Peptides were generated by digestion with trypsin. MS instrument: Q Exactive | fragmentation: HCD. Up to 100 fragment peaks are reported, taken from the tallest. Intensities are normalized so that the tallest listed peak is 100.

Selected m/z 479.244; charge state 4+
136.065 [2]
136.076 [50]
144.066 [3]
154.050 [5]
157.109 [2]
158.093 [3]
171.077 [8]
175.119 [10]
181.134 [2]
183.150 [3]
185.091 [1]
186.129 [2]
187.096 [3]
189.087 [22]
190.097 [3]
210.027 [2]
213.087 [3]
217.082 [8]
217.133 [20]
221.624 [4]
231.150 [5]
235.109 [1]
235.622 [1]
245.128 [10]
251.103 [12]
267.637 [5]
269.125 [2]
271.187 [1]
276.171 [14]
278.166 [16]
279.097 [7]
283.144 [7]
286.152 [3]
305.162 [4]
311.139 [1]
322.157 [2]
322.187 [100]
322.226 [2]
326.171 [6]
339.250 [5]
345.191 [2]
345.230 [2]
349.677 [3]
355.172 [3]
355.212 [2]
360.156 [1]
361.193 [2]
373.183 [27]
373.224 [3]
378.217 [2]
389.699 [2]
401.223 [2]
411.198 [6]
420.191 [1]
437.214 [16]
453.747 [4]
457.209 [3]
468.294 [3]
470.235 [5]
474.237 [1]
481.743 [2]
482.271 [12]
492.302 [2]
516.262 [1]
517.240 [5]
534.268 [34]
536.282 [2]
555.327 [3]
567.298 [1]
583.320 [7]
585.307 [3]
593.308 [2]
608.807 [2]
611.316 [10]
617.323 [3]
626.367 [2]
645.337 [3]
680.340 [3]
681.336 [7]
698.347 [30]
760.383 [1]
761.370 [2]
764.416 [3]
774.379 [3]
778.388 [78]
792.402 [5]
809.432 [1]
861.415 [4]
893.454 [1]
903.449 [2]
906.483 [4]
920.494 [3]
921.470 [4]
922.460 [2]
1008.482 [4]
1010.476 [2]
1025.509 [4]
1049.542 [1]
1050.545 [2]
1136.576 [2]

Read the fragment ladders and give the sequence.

The precursor, m/z 479.244 with charge state 4+, has neutral mass 1912.947 Da.

We read the y series from the C-terminus, starting from water plus a proton (19.018):
y1 175.119: +156.101 = R
y2 322.187: +147.068 = F
y3 437.214: +115.027 = D
y4 534.268: +97.054 = P
y5 681.336: +147.068 = F
y6 778.388: +97.052 = P
y7 906.483: +128.095 = K
From the final y ion to the whole peptide (MH+): 1007.47 = a gap that this step does not resolve

In the b series, reading runs from the N-terminus and begins at a proton (1.007):
b2 217.082: +216.075 = a gap consistent with D + T, or E + S
b3 373.183: +156.101 = R
b4 470.235: +97.052 = P
b5 583.320: +113.085 = L/I
b6 698.347: +115.027 = D
b7 861.415: +163.068 = Y
b8 1008.482: +147.067 = F
b9 1136.576: +128.094 = K

So far the sequence reads <216.075>RPLDYFKPFPDFR, with masses in place of the unread parts. L stands for leucine or isoleucine, which have the same mass.

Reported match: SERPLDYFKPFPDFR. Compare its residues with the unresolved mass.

Gap 216.075 -> SE (216.075)
The peptide's calculated mass is 1912.947 Da.

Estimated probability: 99%
Peak annotations: 175.119 y1, 322.187 y2, 437.214 y3, 534.268 y4, 267.637 y4(2+), 681.336 y5, 778.388 y6, 389.699 y6(2+), 906.483 y7, 453.747 y7(2+), 608.807 y9(2+), 217.082 b2, 373.183 b3, 187.096 b3(2+), 470.235 b4, 235.622 b4(2+), 583.320 b5, 698.347 b6, 349.677 b6(2+), 861.415 b7, 1008.482 b8, 1136.576 b9, 617.323 b10(2+), 157.109 y1-H2O, 158.093 y1-NH3, 305.162 y2-NH3, 420.191 y3-NH3, 516.262 y4-H2O, 517.240 y4-NH3, 760.383 y6-H2O, 761.370 y6-NH3, 355.172 b3-H2O, 680.340 b6-H2O, 189.087 a2, 345.191 a3, 555.327 a5, 185.091 PD-CO internal, 213.087 PD internal, 217.133 PF-CO internal, 245.128 PF internal, 251.103 DY-CO internal, 276.171 FK internal, 279.097 DY internal, 283.144 YF-CO internal, 286.152 ER internal, 311.139 YF internal, 326.171 PLD internal, 360.156 FPD internal, 373.224 FKP internal, 457.209 PFPD internal, 482.271 RPLD internal, 136.076 imm(Y)